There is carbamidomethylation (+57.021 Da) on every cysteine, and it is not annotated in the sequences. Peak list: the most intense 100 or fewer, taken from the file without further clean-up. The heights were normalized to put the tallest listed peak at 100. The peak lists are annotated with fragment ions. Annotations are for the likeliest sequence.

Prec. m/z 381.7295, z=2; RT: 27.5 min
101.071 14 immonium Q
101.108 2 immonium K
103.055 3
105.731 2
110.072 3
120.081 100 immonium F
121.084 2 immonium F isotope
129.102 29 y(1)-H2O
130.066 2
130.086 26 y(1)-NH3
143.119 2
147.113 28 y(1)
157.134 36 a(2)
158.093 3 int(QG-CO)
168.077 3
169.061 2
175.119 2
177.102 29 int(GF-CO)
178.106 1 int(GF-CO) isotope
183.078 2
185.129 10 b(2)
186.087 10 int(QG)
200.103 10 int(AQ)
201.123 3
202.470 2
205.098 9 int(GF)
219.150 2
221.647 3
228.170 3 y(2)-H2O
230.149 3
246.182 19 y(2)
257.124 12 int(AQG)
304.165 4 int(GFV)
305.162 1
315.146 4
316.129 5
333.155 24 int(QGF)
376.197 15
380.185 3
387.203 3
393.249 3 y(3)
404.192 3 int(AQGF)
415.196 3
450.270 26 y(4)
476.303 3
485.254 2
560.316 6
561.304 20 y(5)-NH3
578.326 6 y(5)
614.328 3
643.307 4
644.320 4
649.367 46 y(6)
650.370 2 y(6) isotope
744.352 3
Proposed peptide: LAQGFVK (high)
Mods: none
Theoretical neutral mass: 761.4436 Da
Error: +1.1 ppm
Explained intensity: 83%
Cleavages seen: 6 of 6
Protein: Cyclic nucleotide-binding protein (TPE_0756, S5ZL05)
Location: 273-279
Neutral mass: 761.444 Da
Order not fixed by the main ion series: none

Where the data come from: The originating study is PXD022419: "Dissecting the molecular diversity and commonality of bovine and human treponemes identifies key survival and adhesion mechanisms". Sample details: organism: Treponema pedis; material: cell pellet. Digested with trypsin. Instrument of acquisition: Q Exactive.